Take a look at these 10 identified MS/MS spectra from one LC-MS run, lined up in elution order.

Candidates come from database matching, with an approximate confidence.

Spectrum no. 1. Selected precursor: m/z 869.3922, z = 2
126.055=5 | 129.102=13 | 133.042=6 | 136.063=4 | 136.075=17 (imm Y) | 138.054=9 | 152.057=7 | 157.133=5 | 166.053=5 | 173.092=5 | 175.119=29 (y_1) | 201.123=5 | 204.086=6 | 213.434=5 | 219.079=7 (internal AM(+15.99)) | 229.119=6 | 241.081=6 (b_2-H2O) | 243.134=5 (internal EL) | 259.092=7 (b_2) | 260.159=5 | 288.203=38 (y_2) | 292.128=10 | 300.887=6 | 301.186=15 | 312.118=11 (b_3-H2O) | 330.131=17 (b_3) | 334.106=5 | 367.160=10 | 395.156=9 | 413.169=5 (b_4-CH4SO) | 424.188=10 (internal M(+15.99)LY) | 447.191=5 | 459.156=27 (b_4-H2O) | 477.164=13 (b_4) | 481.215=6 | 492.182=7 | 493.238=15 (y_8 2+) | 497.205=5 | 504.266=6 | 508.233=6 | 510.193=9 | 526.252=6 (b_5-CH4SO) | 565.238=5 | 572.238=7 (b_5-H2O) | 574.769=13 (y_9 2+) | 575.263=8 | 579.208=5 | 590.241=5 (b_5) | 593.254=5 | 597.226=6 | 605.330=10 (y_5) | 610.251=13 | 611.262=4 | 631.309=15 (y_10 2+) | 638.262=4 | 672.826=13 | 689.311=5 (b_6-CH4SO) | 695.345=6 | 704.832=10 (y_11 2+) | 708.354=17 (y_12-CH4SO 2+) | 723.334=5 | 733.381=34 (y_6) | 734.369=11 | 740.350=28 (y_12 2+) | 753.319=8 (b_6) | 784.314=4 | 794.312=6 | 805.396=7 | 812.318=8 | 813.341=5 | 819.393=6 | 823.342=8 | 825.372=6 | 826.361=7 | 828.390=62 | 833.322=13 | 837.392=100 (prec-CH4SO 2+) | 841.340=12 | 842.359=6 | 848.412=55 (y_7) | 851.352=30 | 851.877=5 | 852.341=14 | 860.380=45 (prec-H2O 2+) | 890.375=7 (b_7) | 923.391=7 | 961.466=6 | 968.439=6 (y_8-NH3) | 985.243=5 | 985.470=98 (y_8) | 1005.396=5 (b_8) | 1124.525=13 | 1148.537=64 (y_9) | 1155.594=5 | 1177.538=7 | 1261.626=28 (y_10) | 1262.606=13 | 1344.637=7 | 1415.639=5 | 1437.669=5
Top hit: EEAM(+15.99)LYHN(+0.98)QTSELR
Assignment confidence: 0.98
Lower-ranked matches: none
Modifications: oxidation on M4 and deamidation on N8
Calculated mass: 1736.7676 Da
Cleavages seen: 10 of 13

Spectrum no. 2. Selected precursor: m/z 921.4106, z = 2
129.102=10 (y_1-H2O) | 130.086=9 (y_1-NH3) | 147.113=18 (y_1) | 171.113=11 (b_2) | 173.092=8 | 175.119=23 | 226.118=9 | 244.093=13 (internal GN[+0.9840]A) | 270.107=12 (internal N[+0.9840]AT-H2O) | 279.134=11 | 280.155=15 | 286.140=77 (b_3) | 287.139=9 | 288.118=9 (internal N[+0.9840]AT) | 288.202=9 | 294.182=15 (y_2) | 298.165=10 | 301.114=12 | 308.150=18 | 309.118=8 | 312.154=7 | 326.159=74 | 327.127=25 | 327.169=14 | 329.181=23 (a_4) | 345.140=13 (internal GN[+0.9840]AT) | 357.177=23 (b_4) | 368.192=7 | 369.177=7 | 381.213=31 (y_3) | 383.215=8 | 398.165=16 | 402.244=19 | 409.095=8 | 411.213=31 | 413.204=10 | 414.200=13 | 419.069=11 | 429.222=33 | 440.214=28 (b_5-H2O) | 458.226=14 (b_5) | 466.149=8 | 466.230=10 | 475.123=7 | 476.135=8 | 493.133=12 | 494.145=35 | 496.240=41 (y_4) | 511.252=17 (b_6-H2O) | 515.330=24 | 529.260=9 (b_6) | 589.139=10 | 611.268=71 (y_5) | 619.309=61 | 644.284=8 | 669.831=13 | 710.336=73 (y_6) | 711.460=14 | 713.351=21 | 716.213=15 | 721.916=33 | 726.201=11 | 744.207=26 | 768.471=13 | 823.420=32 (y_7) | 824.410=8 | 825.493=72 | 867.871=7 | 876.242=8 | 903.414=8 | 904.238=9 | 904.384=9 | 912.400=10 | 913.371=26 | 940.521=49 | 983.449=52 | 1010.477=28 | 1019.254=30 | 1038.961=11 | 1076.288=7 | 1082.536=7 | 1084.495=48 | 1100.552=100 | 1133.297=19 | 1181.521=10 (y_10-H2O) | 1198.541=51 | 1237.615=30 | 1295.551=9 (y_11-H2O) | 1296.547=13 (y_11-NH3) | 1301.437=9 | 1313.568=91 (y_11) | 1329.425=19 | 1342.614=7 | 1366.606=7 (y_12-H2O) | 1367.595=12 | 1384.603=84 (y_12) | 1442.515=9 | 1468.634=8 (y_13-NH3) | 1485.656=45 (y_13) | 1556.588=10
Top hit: LGN[+0.9840]ATANNTC[+58.0055]IVDDSFK
Assignment confidence: 0.90
Lower-ranked matches: none
From protein: Lysophosphatidic acid receptor 4 (Lpar4, G3ICW4)
Species: Cricetulus griseus

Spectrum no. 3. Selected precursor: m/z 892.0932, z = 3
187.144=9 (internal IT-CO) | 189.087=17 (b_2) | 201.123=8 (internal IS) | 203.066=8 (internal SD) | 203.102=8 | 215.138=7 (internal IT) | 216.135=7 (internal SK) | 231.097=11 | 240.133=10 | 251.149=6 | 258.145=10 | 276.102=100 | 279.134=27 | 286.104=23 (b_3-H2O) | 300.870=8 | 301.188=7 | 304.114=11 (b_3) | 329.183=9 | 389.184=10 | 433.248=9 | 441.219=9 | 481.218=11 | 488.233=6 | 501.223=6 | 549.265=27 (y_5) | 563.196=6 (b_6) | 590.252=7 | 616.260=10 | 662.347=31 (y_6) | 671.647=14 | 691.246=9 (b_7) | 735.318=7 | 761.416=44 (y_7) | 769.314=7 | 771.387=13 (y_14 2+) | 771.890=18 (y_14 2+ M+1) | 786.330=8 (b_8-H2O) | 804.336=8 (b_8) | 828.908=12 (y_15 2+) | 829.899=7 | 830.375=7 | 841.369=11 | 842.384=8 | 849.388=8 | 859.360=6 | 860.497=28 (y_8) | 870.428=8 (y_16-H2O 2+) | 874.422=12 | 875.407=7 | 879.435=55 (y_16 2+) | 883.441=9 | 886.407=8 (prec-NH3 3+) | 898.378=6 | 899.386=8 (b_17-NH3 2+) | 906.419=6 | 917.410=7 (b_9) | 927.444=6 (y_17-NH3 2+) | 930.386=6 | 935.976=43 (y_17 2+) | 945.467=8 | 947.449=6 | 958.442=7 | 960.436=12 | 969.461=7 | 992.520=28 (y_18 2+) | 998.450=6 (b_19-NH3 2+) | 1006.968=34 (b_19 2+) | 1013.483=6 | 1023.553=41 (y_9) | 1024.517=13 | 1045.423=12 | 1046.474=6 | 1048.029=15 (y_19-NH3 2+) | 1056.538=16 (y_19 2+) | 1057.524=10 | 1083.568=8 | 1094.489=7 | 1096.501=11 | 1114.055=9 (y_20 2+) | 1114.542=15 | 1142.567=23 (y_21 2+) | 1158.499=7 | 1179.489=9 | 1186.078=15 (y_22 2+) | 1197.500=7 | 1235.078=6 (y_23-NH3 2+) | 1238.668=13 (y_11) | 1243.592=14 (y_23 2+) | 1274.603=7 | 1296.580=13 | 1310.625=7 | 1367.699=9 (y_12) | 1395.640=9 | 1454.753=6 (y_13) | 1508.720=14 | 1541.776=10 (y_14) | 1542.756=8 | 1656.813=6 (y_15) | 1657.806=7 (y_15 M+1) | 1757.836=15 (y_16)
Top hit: TSDSGDQLITN(+0.98)SSESKYVVISTADR
Assignment confidence: 0.98
Lower-ranked matches: none
Modifications: deamidation on N11
Calculated mass: 2673.2617 Da
Cleavages seen: 18 of 24

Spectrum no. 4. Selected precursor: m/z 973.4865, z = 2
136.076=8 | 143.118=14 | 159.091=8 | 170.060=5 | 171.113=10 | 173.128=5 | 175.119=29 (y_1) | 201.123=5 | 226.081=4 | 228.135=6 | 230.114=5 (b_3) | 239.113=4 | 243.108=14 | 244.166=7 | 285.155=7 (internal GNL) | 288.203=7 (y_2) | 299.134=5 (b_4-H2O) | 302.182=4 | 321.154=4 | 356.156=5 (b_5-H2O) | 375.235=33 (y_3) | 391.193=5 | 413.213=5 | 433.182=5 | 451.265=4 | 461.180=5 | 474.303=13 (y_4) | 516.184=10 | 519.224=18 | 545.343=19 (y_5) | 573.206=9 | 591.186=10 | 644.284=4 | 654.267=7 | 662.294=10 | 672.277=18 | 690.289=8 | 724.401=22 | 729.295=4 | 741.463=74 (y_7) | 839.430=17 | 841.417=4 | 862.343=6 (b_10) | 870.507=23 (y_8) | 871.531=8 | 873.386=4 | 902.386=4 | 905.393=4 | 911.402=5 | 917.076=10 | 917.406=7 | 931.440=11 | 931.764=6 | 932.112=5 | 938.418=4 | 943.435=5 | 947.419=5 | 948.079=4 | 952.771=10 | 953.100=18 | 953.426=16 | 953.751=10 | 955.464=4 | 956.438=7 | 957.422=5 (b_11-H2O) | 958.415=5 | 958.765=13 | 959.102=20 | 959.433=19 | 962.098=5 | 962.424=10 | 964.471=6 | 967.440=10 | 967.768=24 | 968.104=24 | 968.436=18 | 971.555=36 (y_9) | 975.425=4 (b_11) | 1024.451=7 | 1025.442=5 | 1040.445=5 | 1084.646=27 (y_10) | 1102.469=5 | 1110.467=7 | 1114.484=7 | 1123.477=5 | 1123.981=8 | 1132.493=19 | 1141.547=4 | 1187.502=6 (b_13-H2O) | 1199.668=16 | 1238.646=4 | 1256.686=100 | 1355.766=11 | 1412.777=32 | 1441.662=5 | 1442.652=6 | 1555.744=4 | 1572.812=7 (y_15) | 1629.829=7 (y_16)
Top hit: AGTSGC[+58.0055]GVGNLTEPVAVSLR
Assignment confidence: 0.90
Lower-ranked matches: none

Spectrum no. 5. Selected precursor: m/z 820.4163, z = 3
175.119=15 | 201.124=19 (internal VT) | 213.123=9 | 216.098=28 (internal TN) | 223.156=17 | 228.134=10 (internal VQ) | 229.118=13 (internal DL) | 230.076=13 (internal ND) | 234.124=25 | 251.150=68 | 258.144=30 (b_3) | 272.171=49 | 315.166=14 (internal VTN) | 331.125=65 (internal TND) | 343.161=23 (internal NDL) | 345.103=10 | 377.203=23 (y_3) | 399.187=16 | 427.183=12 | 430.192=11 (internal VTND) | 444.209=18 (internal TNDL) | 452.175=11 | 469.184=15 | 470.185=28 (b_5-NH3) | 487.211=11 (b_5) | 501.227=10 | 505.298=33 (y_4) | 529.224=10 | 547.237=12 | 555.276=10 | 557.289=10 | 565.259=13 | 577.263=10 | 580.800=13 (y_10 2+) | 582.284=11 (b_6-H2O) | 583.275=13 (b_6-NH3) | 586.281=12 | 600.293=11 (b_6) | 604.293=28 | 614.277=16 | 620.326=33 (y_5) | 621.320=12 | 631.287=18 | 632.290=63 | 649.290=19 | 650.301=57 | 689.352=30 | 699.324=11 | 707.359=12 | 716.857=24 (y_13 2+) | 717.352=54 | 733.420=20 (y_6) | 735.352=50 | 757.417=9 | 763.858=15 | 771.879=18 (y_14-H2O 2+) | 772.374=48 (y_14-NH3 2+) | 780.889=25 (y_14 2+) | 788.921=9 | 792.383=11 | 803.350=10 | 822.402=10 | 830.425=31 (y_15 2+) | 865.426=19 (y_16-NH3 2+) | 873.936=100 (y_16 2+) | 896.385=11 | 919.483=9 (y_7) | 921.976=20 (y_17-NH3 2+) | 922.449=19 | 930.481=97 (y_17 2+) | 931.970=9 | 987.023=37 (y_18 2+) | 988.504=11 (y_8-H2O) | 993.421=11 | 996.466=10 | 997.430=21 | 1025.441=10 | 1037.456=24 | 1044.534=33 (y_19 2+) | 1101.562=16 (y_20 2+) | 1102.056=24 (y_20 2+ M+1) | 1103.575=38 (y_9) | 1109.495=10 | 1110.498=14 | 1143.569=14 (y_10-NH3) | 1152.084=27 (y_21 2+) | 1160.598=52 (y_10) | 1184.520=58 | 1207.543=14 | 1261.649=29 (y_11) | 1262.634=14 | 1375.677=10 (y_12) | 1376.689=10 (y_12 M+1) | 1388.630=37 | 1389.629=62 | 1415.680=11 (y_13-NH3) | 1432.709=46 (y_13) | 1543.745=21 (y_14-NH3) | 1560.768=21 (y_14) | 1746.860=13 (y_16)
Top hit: GVTNDLLSVQGNTGPSWIN(+0.98)KTEK
Assignment confidence: 0.99
Lower-ranked matches: none
Modifications: deamidation on N19
Calculated mass: 2458.2340 Da
Cleavages seen: 18 of 22

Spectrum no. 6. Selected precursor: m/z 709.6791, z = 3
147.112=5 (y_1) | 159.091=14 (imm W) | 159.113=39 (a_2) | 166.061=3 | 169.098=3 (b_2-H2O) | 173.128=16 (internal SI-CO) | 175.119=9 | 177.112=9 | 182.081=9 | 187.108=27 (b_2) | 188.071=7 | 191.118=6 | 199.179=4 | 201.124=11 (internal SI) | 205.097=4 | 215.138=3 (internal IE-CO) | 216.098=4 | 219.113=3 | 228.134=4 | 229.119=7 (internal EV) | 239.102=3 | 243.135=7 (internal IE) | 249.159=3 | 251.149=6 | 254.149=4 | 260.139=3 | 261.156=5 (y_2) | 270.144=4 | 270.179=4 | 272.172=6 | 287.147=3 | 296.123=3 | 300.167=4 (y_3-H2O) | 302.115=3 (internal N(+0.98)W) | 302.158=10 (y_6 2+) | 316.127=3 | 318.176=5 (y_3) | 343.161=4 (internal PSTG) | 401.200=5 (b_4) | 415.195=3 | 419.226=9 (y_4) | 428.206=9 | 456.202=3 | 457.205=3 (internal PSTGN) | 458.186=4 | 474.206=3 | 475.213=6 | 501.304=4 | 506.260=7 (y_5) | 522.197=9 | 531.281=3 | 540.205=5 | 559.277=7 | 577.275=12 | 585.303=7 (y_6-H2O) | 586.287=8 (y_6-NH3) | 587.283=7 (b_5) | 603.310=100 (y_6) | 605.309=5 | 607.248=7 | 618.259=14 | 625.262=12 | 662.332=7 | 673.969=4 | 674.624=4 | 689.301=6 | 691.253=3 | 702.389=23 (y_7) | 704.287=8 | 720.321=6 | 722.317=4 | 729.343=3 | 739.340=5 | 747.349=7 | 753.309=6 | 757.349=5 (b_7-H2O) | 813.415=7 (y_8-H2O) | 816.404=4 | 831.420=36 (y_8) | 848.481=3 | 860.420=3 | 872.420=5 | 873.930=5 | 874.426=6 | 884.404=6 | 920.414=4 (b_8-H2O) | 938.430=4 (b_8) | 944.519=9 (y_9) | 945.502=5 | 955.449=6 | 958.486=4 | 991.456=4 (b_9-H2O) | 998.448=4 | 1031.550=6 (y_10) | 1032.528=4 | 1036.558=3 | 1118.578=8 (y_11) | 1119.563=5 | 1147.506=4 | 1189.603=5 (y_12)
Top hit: SVVN(+0.98)WTSYASSIEVPSTGNK
Assignment confidence: 0.98
Lower-ranked matches: none
Modifications: deamidation on N4
Calculated mass: 2126.0168 Da
Cleavages seen: 15 of 19
From protein: Pantetheinase (Vnn1, G3I740)
Species: Cricetulus griseus

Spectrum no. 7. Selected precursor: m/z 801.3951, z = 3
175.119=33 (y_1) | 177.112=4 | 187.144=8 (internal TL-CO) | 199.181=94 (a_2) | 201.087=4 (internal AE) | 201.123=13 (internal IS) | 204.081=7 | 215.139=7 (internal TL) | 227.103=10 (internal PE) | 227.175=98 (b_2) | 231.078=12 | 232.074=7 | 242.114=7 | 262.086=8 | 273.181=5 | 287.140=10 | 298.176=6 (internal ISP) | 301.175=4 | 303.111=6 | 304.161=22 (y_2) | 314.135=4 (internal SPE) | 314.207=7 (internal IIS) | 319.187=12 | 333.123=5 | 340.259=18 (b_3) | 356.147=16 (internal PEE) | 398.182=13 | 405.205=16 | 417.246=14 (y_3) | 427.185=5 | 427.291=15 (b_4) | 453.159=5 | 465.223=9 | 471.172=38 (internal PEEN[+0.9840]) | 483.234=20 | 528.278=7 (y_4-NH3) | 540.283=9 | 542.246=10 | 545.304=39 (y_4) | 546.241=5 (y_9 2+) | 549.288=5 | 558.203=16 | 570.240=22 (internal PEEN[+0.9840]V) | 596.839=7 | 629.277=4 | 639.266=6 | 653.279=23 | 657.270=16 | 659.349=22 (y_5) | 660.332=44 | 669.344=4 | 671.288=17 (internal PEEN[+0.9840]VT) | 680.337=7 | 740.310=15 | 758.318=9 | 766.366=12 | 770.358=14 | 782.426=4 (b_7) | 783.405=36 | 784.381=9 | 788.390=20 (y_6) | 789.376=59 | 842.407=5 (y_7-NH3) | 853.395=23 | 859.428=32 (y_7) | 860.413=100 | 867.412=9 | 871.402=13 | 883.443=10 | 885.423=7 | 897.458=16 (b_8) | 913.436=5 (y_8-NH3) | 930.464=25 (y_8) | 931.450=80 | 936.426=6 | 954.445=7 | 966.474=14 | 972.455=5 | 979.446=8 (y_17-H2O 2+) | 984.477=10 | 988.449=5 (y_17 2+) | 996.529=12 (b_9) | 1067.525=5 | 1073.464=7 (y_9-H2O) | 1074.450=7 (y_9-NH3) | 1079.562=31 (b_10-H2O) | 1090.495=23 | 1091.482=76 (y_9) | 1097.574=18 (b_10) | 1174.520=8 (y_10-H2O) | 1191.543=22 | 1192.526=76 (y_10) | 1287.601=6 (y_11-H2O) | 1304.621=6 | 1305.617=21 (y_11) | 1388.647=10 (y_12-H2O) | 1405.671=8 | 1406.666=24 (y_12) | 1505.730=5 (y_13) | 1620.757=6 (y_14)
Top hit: IIISPEEN[+0.9840]VTLTC[+58.0055]AAENQLER
Assignment confidence: 0.90
Lower-ranked matches: none
From protein: CD166 antigen (Alcam, G3HRF8)
Species: Cricetulus griseus

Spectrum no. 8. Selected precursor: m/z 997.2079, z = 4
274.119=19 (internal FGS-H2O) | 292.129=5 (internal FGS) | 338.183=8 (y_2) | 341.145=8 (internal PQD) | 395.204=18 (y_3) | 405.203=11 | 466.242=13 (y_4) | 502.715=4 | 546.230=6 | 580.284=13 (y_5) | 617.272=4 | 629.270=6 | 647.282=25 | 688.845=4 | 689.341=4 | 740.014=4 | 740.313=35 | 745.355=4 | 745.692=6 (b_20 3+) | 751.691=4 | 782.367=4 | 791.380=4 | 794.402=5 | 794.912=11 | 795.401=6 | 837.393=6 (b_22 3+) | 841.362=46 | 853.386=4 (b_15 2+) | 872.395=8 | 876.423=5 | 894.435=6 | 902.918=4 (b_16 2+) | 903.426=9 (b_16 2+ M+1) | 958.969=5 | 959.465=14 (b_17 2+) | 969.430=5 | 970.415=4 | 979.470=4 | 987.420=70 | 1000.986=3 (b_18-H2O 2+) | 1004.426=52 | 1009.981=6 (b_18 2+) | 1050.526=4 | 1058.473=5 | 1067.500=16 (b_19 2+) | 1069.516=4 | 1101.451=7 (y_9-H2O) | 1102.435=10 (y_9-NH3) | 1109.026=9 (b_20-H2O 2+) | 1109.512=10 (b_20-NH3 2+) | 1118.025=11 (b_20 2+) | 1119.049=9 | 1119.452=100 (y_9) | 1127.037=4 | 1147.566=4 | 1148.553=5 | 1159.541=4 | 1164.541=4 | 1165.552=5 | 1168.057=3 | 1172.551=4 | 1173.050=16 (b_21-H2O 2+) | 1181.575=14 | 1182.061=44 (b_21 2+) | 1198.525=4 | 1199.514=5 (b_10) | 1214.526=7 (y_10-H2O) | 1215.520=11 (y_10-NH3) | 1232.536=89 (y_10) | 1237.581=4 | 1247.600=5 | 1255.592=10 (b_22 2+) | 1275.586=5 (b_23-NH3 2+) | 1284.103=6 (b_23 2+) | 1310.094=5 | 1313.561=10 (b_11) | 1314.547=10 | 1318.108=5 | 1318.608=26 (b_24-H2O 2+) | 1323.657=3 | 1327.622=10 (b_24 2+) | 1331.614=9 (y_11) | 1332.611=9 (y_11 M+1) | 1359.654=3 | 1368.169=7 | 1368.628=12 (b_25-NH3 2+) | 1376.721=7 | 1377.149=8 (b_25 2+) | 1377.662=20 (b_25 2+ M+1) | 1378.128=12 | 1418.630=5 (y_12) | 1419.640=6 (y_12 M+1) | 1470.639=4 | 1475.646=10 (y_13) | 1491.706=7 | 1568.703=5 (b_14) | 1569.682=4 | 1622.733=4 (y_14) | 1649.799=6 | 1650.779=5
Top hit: KQC[+58.0055]ETPQDPNNGVVHVLTDTQFGSVINYTC[+58.0055]NAGYR isolated at M+1
Assignment confidence: 0.90
Lower-ranked matches: none
From protein: Complement component receptor 1-like protein (Cr1l, A0A9J7G080)
Species: Cricetulus griseus

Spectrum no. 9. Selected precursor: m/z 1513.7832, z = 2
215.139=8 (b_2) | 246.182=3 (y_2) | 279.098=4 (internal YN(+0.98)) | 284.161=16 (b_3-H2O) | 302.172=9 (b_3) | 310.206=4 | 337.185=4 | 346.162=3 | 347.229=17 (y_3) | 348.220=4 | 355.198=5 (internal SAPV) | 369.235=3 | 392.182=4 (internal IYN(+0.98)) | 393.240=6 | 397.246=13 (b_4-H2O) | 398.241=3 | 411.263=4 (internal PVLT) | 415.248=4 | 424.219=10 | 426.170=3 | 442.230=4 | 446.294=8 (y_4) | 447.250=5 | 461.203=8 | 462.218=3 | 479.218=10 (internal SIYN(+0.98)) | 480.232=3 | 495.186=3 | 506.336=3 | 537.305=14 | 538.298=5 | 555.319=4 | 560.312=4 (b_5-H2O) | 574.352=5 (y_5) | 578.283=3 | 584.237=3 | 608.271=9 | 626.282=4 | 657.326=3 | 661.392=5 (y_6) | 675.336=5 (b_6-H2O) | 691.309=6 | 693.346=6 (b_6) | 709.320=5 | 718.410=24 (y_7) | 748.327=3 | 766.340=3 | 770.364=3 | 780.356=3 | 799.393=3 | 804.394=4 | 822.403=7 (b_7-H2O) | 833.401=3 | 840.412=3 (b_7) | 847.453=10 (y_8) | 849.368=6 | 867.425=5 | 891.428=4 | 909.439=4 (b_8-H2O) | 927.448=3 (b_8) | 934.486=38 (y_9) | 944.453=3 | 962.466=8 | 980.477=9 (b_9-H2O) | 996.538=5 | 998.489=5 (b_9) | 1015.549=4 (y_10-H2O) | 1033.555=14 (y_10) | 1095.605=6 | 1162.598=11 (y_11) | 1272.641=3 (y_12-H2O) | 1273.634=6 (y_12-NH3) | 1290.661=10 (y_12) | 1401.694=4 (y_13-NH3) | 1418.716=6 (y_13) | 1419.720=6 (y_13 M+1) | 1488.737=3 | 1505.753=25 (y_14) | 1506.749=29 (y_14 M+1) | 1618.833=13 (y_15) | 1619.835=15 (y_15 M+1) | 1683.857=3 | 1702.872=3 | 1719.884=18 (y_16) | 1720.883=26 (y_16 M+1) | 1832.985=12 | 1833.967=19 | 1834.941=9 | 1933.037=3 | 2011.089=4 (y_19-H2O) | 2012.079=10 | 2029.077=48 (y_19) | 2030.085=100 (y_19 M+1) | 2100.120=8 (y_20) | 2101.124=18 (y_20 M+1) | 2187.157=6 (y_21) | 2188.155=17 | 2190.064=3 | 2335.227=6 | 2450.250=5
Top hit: TLSIYN(+0.98)FSAPVLTLSQQEVSEGSQVTVK
Assignment confidence: 0.99
Lower-ranked matches: none
Modifications: deamidation on N6
Calculated mass: 3025.5496 Da
Cleavages seen: 21 of 27
From protein: Intercellular adhesion molecule 1 (ICAM1, Q9ERF7)
Species: Cricetulus griseus

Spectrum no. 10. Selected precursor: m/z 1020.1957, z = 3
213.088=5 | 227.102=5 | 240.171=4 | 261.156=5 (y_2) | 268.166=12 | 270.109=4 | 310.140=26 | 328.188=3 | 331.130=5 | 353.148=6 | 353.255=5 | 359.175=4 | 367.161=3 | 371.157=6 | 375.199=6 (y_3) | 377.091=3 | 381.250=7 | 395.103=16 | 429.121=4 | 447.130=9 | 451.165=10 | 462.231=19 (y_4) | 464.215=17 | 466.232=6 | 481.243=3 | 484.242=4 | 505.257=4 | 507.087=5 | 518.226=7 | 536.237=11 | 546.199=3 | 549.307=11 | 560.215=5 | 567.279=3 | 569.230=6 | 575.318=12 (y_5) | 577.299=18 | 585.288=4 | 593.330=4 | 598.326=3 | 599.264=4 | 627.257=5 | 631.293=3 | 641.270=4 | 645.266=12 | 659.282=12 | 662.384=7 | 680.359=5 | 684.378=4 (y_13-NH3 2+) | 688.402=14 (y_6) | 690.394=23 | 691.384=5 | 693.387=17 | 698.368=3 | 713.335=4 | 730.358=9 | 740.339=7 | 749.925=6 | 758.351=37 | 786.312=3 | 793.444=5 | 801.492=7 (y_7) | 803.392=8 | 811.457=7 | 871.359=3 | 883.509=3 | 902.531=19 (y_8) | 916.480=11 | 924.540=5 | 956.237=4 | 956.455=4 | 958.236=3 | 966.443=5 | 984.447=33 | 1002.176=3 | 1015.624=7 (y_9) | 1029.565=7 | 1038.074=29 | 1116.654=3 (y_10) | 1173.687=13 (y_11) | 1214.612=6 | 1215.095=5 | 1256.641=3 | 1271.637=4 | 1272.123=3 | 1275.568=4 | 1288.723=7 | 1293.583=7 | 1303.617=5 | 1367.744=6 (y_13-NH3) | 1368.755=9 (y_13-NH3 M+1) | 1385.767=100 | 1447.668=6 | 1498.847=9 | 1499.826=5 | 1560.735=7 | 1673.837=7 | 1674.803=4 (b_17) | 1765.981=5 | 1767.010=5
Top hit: VVC[+58.0055]GGGDLPEPPDPGLLPNGTITLLLSNNK
Assignment confidence: 0.90
Lower-ranked matches: none

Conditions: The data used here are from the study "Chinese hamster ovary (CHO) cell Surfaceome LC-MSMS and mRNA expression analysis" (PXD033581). Sampled organism(s): Cricetulus griseus. Cell surface glycans oxidised with periodate, labelled with biocytin hydrazide; lysis, trypsin digestion, streptavidin capture of glycopeptides, PNGaseF release; nano-LC-ESI-MS/MS on Q Exactive HF-X. enzyme=trypsin. Instrument of acquisition: Q Exactive HF-X.